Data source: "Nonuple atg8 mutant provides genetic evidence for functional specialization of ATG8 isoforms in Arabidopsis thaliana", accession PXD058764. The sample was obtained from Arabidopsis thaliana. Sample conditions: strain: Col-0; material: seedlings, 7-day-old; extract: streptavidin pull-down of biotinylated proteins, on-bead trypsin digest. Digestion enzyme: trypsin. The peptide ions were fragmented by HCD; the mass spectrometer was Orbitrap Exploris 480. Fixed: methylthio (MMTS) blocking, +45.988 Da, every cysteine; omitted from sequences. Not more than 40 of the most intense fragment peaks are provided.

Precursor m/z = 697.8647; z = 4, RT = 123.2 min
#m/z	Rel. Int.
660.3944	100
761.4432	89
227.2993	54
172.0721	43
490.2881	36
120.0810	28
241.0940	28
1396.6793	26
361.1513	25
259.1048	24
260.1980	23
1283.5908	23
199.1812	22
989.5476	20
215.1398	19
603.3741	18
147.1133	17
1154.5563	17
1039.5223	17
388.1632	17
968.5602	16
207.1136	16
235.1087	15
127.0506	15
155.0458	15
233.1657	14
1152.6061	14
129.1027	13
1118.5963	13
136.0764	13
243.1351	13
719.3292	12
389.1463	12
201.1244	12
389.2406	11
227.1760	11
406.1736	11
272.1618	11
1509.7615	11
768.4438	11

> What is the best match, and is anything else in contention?
GNSFILEAINHPTYLEDLTGLTELK
Match probability: 99%

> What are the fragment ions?
147.1133 y1
260.1980 y2
389.2406 y3
490.2881 y4
603.3741 y5
660.3944 y6
761.4432 y7
989.5476 y9
1118.5963 y10
172.0721 b2
259.1048 b3
406.1736 b4
129.1027 y1-18
155.0458 b2-17
241.0940 b3-18
388.1632 b4-18
389.1463 b4-17
199.1812 int IL-28
207.1136 int SF-28
215.1398 int LT
227.1760 int IL
235.1087 int SF
243.1351 int LE
272.1618 int LTG
719.3292 int PTYLED
120.0810 imm(F)
136.0764 imm(Y)

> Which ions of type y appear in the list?
y1, y2, y3, y4, y5, y6, y7, y9 and y10.